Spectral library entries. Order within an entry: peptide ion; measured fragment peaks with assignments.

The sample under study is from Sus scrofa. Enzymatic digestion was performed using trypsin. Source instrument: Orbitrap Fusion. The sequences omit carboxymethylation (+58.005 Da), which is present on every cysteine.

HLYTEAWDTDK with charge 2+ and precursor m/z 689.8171
```
(129.102,7) [y1-H2O]
(130.086,7) [y1-NH3]
(136.076,3) [Y immonium]
(147.113,9) [y1]
(159.092,5) [W immonium]
(173.460,5)
(173.471,54)
(178.134,5)
(186.087,4)
(223.155,63) [a2]
(251.150,80) [b2]
(262.140,9) [y2]
(363.188,16) [y3]
(396.203,18) [b3-H2O]
(414.214,9) [b3]
(478.216,10) [y4]
(501.267,11)
(538.194,3)
(541.913,3)
(548.294,4)
(548.638,3)
(598.263,4)
(644.306,6) [b5]
(646.269,3)
(647.663,3)
(664.295,11) [y5]
(680.810,17) [p-H2O²⁺]
(715.342,12) [b6]
(735.331,12) [y6]
(838.398,6)
(864.366,7) [y7]
(888.422,3)
(901.427,4) [b7]
(937.456,4)
(965.419,25) [y8]
(1016.448,9) [b8]
(1110.476,8) [y9-H2O]
(1128.480,100) [y9]
(1232.513,5) [b10]
(1241.562,29) [y10]
```
Est. probability: 99%

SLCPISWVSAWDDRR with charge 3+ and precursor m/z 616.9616
```
(173.129,62) [a2]
(173.459,5)
(173.472,48)
(173.507,4)
(175.119,5) [y1]
(183.149,6)
(200.140,2)
(201.124,24) [b2]
(231.079,2)
(298.176,2) [int PIS]
(331.221,11) [y2]
(362.139,6) [b3]
(399.717,2)
(400.221,2)
(430.231,2)
(446.247,3) [y3]
(453.218,3) [y7²⁺]
(496.586,14) [y12³⁺]
(502.751,6) [y8²⁺]
(550.260,3) [y13³⁺]
(595.791,8) [y9²⁺]
(602.307,3)
(639.306,31) [y10²⁺]
(695.849,13) [y11²⁺]
(701.368,2)
(735.370,4) [y12-H2O²⁺]
(735.870,4) [y12-H2O²⁺+i]
(741.422,3)
(742.410,2)
(744.374,100) [y12²⁺]
(748.363,2)
(798.426,6)
(815.875,8) [y13-H2O²⁺]
(824.881,78) [y13²⁺]
(888.402,4) [y7-NH3]
(899.487,2)
(925.476,3)
(987.461,3) [y8-NH3]
(1157.520,2)
(1260.568,3) [y10-NH3]
```
Est. probability: 99%

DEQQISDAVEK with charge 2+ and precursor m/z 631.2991
```
(129.066,5)
(129.103,14) [y1-H2O]
(130.087,6) [y1-NH3]
(147.114,13) [y1]
(173.469,7)
(215.140,6)
(217.083,35) [a2]
(240.100,13)
(240.135,5)
(243.136,11)
(244.096,5)
(245.078,30) [b2]
(257.126,15) [int QQ]
(258.147,10) [y2-H2O]
(262.105,9)
(276.157,18) [y2]
(325.187,5)
(372.179,16)
(373.138,19) [b3]
(375.229,5) [y3]
(390.168,9)
(436.231,5) [y8-H2O²⁺]
(446.264,15) [y4]
(469.737,5)
(484.170,5) [b4-NH3]
(485.264,7)
(491.751,7)
(500.263,32) [y9-H2O²⁺]
(501.204,19)
(561.291,16) [y5]
(605.273,5)
(613.304,6)
(614.298,13)
(648.326,100) [y6]
(761.410,67) [y7]
(871.457,6) [y8-H2O]
(872.442,17) [y8-NH3]
(889.470,43) [y8]
(1000.500,13) [y9-NH3]
(1017.525,9) [y9]
```
Est. probability: 99%

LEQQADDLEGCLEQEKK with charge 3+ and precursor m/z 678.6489
```
(157.134,19)
(185.129,25)
(215.139,18) [a2]
(240.098,7)
(243.134,11) [b2]
(276.156,6)
(286.141,6)
(298.214,6)
(371.194,4) [b3]
(401.168,7)
(404.216,8)
(488.201,4)
(496.742,5) [y8²⁺]
(517.301,5)
(577.791,5)
(586.796,26)
(591.940,9)
(617.805,5) [y10²⁺]
(661.353,4) [y5]
(675.319,6) [y11²⁺]
(685.391,34)
(732.833,11) [y12²⁺]
(768.352,18) [y13²⁺]
(772.423,23)
(800.344,5) [b7]
(823.377,6) [y14-H2O²⁺]
(823.872,14) [y14-NH3²⁺]
(832.382,9) [y14²⁺]
(879.396,5)
(887.438,27)
(887.900,30) [y15-NH3²⁺]
(888.412,23)
(896.409,8) [y15²⁺]
(960.933,6) [y16²⁺]
(992.475,19) [y8]
(1002.476,27)
(1059.499,100)
(1121.516,10) [y9]
(1172.581,36)
(1243.617,9)
```
Est. probability: 98%